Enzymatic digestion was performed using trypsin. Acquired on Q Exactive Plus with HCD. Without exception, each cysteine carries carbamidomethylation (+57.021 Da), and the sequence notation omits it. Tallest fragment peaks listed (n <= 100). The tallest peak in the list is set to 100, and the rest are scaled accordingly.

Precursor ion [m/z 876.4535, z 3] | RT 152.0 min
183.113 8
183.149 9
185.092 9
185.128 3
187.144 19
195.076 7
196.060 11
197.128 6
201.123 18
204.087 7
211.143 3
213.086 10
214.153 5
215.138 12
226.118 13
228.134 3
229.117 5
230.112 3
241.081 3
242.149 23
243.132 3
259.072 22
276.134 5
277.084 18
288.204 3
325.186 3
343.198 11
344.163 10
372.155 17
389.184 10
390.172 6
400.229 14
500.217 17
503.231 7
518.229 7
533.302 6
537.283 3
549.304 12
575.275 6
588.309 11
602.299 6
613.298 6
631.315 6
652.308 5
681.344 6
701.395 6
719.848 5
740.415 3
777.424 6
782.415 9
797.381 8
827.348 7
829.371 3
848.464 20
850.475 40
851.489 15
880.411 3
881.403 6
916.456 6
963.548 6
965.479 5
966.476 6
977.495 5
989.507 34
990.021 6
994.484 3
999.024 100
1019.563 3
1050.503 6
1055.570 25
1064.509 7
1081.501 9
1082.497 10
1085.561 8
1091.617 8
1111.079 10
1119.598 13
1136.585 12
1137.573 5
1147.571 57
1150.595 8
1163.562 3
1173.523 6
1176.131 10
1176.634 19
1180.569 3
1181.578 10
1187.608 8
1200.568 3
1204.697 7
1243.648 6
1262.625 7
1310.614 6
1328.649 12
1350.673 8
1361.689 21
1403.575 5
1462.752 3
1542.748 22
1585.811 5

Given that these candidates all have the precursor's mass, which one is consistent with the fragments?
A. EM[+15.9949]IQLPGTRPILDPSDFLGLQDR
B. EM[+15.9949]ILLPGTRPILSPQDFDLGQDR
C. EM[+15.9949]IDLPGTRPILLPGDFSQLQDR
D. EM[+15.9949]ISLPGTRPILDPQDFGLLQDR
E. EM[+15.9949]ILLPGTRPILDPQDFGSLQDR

It is A, EM[+15.9949]IQLPGTRPILDPSDFLGLQDR.

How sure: 0.99
Labelled peaks: 213.086 b2-CH4SO | 259.072 b2-H2O | 277.084 b2 | 372.155 b3-H2O | 389.184 internal M[+15.9949]IQ | 390.172 b3 | 500.217 b4-H2O | 518.229 b4 | 588.309 y5 | 613.298 b5-H2O | 631.315 b5 | 701.395 y6 | 848.464 y7 | 990.021 y18-H2O++ | 999.024 y18++ | 1050.503 y9 | 1055.570 y19++ | 1111.079 y20-NH3++ | 1119.598 y20++ | 1147.571 y10 | 1176.131 y21++ | 1176.634 y21++ isotope | 1262.625 y11 | 1462.752 b13-H2O | 1585.811 y14